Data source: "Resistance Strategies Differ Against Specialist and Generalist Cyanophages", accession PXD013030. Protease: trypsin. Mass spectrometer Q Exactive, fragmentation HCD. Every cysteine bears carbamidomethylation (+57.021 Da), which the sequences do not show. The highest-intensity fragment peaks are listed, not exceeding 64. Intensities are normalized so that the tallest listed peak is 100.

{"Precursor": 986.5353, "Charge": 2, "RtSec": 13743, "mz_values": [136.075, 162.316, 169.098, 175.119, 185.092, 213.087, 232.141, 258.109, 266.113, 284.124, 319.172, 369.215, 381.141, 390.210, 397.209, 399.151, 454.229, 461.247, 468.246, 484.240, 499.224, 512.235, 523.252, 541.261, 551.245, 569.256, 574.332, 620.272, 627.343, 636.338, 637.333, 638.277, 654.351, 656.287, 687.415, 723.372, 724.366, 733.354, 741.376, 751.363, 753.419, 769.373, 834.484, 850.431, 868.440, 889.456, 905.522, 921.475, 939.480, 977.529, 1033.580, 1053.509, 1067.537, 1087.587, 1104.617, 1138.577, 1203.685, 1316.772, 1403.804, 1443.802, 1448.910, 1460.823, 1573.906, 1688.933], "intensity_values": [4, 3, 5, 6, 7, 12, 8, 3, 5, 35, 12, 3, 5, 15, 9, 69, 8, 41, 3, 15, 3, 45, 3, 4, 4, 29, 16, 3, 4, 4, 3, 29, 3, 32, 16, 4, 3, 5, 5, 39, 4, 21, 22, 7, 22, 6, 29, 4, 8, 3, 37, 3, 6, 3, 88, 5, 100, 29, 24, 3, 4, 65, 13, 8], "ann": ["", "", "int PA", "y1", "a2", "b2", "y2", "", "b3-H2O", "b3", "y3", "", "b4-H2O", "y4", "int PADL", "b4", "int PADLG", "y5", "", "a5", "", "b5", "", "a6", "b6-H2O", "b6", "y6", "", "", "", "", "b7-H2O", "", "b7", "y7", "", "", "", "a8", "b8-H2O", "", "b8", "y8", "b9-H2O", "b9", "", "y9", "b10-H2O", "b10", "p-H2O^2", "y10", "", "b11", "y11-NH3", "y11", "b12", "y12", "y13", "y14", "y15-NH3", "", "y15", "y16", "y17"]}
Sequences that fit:
#1 DPADLGSIVAQAFLIAASGR 99%
Precursor mass error: +6.8 ppm
Matched intensity: 93%
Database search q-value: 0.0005
Precursor neutral mass: 1971.056 Da
Order not fixed by the main ion series: D1-P2